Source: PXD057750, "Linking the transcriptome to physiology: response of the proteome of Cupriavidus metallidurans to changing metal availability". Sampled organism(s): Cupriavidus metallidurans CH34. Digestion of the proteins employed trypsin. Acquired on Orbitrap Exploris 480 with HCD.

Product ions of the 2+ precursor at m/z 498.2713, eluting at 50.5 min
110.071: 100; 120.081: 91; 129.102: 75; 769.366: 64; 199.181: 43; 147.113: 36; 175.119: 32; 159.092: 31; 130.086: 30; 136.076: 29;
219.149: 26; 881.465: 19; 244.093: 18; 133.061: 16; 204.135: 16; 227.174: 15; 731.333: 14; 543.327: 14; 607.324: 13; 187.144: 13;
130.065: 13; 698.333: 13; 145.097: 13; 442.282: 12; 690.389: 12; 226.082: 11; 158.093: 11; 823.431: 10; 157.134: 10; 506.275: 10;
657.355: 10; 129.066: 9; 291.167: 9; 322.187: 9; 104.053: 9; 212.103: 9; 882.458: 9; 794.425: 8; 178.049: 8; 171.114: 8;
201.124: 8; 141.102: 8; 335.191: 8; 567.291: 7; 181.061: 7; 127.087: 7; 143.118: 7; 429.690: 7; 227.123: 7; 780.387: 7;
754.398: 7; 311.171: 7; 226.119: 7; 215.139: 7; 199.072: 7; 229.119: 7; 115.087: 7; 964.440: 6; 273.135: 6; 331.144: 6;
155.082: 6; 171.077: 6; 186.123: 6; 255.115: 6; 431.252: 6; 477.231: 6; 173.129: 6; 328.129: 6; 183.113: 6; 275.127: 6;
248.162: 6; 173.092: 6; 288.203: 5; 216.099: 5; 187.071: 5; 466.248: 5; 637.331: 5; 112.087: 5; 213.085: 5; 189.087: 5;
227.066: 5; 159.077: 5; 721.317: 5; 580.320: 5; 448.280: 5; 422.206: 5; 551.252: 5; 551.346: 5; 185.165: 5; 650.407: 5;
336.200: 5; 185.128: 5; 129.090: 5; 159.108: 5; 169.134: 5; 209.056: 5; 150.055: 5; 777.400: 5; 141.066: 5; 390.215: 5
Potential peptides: {"LIAMQYTR": "very high, 99%"}
Monoisotopic mass: 994.5270 Da
Precursor error: +1.1 ppm
Matched intensity: 19%
Bond coverage: 5 of 7
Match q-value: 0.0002
Source protein: UvrABC system protein B (uvrB, Q1LPM1)
Organism: Cupriavidus metallidurans
Ion assignments: y1 at 175.12, y4 at 567.29, y5 at 698.33, y6 at 769.37, y7 at 882.46, b2 at 227.17, y1-NH3 at 158.09, y3-NH3 at 422.21, a2 at 199.18, imm M at 104.05, imm R-NH3 at 112.09, imm Y at 136.08